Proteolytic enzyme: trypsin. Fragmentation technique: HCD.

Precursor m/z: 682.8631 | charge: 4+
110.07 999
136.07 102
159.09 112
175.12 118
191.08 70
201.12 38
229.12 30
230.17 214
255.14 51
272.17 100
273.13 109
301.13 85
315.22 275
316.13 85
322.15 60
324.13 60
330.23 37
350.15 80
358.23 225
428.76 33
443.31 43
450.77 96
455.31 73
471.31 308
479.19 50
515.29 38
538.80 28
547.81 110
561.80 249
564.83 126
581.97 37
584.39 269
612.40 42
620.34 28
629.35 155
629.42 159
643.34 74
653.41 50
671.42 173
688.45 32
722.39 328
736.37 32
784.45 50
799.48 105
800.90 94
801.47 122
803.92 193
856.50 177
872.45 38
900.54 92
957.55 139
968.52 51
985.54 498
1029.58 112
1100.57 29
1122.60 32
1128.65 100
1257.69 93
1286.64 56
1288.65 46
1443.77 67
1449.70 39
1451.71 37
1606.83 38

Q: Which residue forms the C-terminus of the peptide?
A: Arginine, R.

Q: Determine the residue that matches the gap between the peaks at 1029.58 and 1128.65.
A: They sit 99.07 apart, and that matches valine (V) (residue mass 99.07).

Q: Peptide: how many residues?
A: Residues: 19.

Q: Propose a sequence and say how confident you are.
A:
1) (+229.16)-QLLSQGEHYWEVEVGDK(+229.16)PR (confidence 0.99)

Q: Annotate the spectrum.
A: 110.07 (Imm-H), 136.07 (Imm-Y), 159.09 (Imm-W), 175.12 (y1), 201.12 (internal LS), 229.12 (internal EV), 230.17 (tag ion), 255.14 (y2-NH3), 272.17 (y2), 273.13 (internal HY-CO), 301.13 (internal HY), 315.22 (y3^2), 316.13 (internal WE), 322.15 (internal YW-CO), 324.13 (internal GEH), 330.23 (a1), 350.15 (internal YW), 358.23 (b1), 443.31 (a2), 450.77 (y6^2), 455.31 (internal K(+229.16)P), 471.31 (b2), 479.19 (internal YWE), 515.29 (y7^2), 561.80 (b8^2), 564.83 (y8^2), 581.97 (y12^3), 584.39 (b3), 612.40 (y3-NH3), 620.34 (y9-H2O^2), 629.35 (y9^2), 629.42 (y3), 643.34 (b9^2), 653.41 (b4-H2O), 671.42 (b4), 722.39 (y10^2), 736.37 (b10^2), 784.45 (y5-NH3), 799.48 (b5), 800.90 (b11^2), 801.47 (y5), 803.92 (y11^2), 856.50 (b6), 872.45 (y12^2), 900.54 (y6), 957.55 (a7), 968.52 (b7-NH3), 985.54 (b7), 1029.58 (y7), 1122.60 (b8), 1128.65 (y8), 1257.69 (y9), 1443.77 (y10), 1606.83 (y11)

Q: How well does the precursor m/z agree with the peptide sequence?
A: Using the theoretical m/z of 682.8669, one obtains an error of -5.6 ppm.

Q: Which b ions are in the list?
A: b1, b2, b3, b4, b5, b6, b7, b8, b9, b10 and b11.

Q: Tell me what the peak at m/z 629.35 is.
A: m/z 629.35 is y9^2: the last 9 residues (EVEVGDKPR), charge 2+.